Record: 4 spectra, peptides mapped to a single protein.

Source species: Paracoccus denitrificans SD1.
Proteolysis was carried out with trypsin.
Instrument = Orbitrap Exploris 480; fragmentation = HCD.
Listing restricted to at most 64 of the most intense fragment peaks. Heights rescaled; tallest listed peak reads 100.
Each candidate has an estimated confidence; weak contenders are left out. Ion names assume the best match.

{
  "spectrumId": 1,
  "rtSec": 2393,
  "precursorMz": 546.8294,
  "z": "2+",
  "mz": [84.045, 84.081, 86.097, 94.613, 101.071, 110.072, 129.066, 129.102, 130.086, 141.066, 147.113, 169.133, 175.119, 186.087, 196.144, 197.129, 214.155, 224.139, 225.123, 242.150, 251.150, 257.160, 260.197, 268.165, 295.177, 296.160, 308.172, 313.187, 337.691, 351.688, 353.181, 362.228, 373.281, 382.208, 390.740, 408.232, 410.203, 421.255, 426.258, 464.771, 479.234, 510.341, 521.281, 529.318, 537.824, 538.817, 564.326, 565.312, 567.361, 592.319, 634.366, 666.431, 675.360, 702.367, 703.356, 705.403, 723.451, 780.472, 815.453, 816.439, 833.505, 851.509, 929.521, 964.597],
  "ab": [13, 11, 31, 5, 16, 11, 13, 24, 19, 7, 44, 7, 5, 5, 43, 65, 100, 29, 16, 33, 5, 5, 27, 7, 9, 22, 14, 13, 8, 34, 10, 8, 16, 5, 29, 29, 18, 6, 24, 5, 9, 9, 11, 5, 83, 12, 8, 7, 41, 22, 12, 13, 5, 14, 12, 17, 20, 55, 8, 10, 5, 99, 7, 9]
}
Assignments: 147.113 y1 +K | 260.197 y2 +L | 373.281 y3 +L | 510.341 y4 +H | 567.361 y5 +G | 666.431 y6 +V | 723.451 y7 +G | 362.228 y7²⁺ | 780.472 y8 +G | 390.740 y8²⁺ | 851.509 y9 +A | 426.258 y9²⁺ | 964.597 y10 +L | 242.150 b2 +QL | 313.187 b3 +A | 129.102 y1-H2O | 130.086 y1-NH3 | 224.139 b2-H2O | 225.123 b2-NH3 | 295.177 b3-H2O | 296.160 b3-NH3 | 353.181 b4-NH3 | 410.203 b5-NH3 | 565.312 b7-H2O | 702.367 b8-H2O | 703.356 b8-NH3 | 351.688 b8-H2O²⁺ | 815.453 b9-H2O | 816.439 b9-NH3 | 408.232 b9-H2O²⁺ | 929.521 b10-NH3 | 464.771 b10-H2O²⁺ | 101.071 a1 | 214.155 a2 | 537.824 precursor-H2O²⁺ | 129.066 int AG | 186.087 int AGG | 251.150 int HL | 308.172 int GHL | 421.255 int GHLL | 84.045 Imm-Q-NH3 | 84.081 Imm-K-NH3 | 86.097 Imm-L/I | 110.072 Imm-H
Matches:
  QLAGGVGHLLK (confidence 99%)

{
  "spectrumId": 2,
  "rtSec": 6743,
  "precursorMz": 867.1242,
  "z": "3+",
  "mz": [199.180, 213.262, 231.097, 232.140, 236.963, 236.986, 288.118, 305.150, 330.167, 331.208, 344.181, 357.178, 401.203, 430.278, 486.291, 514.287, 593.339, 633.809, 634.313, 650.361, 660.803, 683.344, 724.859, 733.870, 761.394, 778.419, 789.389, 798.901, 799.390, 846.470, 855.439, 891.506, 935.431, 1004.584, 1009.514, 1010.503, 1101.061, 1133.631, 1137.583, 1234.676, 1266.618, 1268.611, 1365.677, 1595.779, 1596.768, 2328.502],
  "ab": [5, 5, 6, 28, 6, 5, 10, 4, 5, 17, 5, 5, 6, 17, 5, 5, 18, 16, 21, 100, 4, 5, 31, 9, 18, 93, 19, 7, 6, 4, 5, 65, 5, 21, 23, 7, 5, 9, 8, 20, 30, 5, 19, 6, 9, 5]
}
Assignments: 232.140 y2 +GR | 331.208 y3 +V | 430.278 y4 +V | 593.339 y5 +Y | 650.361 y6 +G | 778.419 y7 +Q | 891.506 y8 +I | 1004.584 y9 +L | 1133.631 y10 +E | 1234.676 y11 +T | 288.118 b3 +TGE | 401.203 b4 +L | 514.287 b5 +L | 1009.514 b10 | 1137.583 b12 +GA | 1266.618 b13 +E | 633.809 b13²⁺ | 1365.677 b14 +V | 683.344 b14²⁺ | 733.870 b15²⁺ +T | 1595.779 b16 +E | 761.394 b8-H2O | 724.859 b15-H2O²⁺ | 789.389 b16-H2O²⁺ | 486.291 a5 | 231.097 int TE | 330.167 int EVT | 344.181 int TEL | 357.178 int VGAE | 634.313 b13²⁺+i
Matches:
  TGELLGAHMVGAEVTELIQGYVVGR (confidence 99%)

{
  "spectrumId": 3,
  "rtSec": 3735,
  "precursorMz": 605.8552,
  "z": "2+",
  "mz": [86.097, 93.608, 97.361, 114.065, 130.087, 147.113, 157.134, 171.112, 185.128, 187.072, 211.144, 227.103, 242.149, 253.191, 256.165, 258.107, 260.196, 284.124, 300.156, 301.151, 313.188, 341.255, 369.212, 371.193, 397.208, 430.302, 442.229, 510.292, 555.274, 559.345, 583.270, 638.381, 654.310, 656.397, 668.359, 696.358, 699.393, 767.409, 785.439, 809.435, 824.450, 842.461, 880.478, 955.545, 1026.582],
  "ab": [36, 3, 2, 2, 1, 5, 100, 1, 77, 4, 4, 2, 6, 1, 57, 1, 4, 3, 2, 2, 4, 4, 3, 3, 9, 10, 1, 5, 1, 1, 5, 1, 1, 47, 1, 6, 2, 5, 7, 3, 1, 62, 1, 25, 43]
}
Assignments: 147.113 y1 +K | 260.196 y2 +I | 430.302 y4 +GL | 559.345 y5 +E | 656.397 y6 +P | 785.439 y7 +E | 842.461 y8 +G | 955.545 y9 +L | 1026.582 y10 +A | 185.128 b2 +AI | 256.165 b3 +A | 130.087 y1-NH3 | 638.381 y6-H2O | 824.450 y8-H2O | 157.134 a2 | 171.112 int LG | 187.072 int GE | 227.103 int EP | 242.149 int ALG | 284.124 int GEP | 300.156 int LGE | 371.193 int ALGE | 397.208 int LGEP | 510.292 int PEGLI | 86.097 Imm-L/I
Matches:
  AIALGEPEGLIK (confidence 99%)

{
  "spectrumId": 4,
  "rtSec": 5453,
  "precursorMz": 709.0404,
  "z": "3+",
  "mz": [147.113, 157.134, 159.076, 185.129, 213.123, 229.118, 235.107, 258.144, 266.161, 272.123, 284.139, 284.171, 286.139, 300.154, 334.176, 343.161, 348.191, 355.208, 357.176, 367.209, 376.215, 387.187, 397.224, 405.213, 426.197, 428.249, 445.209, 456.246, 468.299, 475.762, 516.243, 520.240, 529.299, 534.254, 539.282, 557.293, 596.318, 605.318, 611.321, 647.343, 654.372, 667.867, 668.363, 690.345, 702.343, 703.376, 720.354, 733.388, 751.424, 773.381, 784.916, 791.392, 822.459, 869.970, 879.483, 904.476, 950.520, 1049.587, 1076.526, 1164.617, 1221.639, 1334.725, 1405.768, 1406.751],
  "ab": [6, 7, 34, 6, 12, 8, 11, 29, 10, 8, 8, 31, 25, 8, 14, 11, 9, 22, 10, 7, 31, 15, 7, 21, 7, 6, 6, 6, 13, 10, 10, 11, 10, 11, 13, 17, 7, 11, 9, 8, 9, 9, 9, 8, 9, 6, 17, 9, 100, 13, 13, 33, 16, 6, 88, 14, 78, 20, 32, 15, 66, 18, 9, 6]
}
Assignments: 147.113 y1 +K | 284.171 y2 +H | 355.208 y3 +A | 654.372 y5 +WL | 751.424 y6 +P | 376.215 y6²⁺ | 822.459 y7 +A | 879.483 y8 +G | 950.520 y9 +A | 475.762 y9²⁺ | 1049.587 y10 +V | 1164.617 y11 +D | 1221.639 y12 +G | 611.321 y12²⁺ | 1334.725 y13 +I | 667.867 y13²⁺ | 1405.768 y14 +A | 703.376 y14²⁺ | 784.916 y15²⁺ +Y | 869.970 y17²⁺ +GL | 159.076 b2 +TG | 258.144 b3 +V | 387.187 b4 +E | 557.293 b6 +GL | 720.354 b7 +Y | 791.392 b8 +A | 904.476 b9 +I | 1076.526 b11 +GD | 266.161 y2-H2O | 426.197 b5-H2O | 539.282 b6-H2O | 702.343 b7-H2O | 773.381 b8-H2O | 529.299 a6 | 157.134 int AI-CO | 185.129 int AI | 229.118 int VE | 235.107 int YA | 272.123 int GDV | 284.139 int PW | 286.139 int GVE | 300.154 int EGL | 334.176 int GLY | 343.161 int GVEG | 348.191 int LYA | 357.176 int AIGD | 397.224 int PWL | 405.213 int GLYA | 605.318 int PWLAH | 668.363 y13²⁺+i
Matches:
  TGVEGLYAIGDVAGAPWLAHK (confidence 99%)

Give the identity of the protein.
Dihydrolipoyl dehydrogenase (Pden_0611, A1AZM9).

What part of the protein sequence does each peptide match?
QLAGGVGHLLK (93-103), TGVEGLYAIGDVAGAPWLAHK (299-319), AIALGEPEGLIK (384-395), TGELLGAHMVGAEVTELIQGYVVGR (402-426).

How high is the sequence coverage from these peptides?
Residue count: 69 covered of 463 total (15%).